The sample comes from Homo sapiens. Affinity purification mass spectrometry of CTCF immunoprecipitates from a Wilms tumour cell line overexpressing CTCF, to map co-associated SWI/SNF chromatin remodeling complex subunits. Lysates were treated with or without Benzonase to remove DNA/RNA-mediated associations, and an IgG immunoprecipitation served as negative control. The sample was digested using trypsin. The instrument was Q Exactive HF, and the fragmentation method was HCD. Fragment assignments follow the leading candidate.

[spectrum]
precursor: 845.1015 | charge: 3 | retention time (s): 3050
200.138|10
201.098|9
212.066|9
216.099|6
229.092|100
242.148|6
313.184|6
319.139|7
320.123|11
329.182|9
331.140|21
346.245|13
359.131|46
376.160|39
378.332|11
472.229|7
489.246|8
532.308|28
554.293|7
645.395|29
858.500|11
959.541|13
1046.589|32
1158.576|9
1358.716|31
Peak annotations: 346.245 -> y3 +AKK, 532.308 -> y5 +GE, 645.395 -> y6 +L, 858.500 -> y8 +NV, 959.541 -> y9 +T, 1046.589 -> y10 +S, 1358.716 -> y13 +PSQ, 229.092 -> b2 +[Carbamidomethyl]-NG, 376.160 -> b3 +F, 489.246 -> b4 +I, 212.066 -> b2-NH3, 359.131 -> b3-NH3, 201.098 -> a2, 200.138 -> int. AK, 216.099 -> int. QS, 242.148 -> int. IQ, 329.182 -> int. IQS
Candidate: [Carbamidomethyl]-NGFIQSLKDDPSQSTNVLGEAKK
Chance of being right: 40%
Other contenders: other (60%)